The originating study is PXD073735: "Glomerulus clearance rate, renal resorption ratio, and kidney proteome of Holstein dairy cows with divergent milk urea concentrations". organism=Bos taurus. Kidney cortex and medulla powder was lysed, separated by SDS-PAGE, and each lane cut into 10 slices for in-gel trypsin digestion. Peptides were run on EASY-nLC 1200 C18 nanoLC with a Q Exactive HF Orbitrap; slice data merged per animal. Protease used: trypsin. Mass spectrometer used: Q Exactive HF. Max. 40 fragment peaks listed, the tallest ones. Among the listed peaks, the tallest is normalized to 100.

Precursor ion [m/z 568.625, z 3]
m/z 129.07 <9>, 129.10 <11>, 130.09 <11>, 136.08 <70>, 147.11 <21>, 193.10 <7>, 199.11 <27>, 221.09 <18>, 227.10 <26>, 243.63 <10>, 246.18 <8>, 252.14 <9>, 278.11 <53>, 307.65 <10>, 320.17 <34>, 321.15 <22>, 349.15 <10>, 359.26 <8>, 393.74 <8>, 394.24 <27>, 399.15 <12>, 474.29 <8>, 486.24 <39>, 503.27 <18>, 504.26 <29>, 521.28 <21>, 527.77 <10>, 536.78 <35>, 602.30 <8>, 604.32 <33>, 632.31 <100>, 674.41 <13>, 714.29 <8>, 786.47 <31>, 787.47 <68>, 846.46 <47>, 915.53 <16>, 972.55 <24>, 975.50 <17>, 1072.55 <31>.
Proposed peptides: {"RYPSQPEGDTVDLVK": "almost certain, 99%"}
Modified residues: none; Matched intensity: 63%; Backbone bonds with an ion: 10 of 14; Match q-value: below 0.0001; Protein: Alpha-N-acetylglucosaminidase (NAGLU, G3MXZ7); Organism: Bos taurus; Observed mass: 1702.853 Da; Residues whose order the peaks leave open: R1-Y2, P3-S4, G8-D9, T10-V11
Peak labels:
147.11 → y1
246.18 → y2
359.26 → y3
474.29 → y4
674.41 → y6
846.46 → y8
975.50 → y9
1072.55 → y10
536.78 → y10++
320.17 → b2
504.26 → b4
632.31 → b5
129.10 → y1-H2O
130.09 → y1-NH3
527.77 → y10-H2O++
486.24 → b4-H2O
243.63 → b4-H2O++
307.65 → b5-H2O++
604.32 → a5
199.11 → internal PE-CO
227.10 → internal PE
399.15 → internal PEGD
136.08 → Imm-Y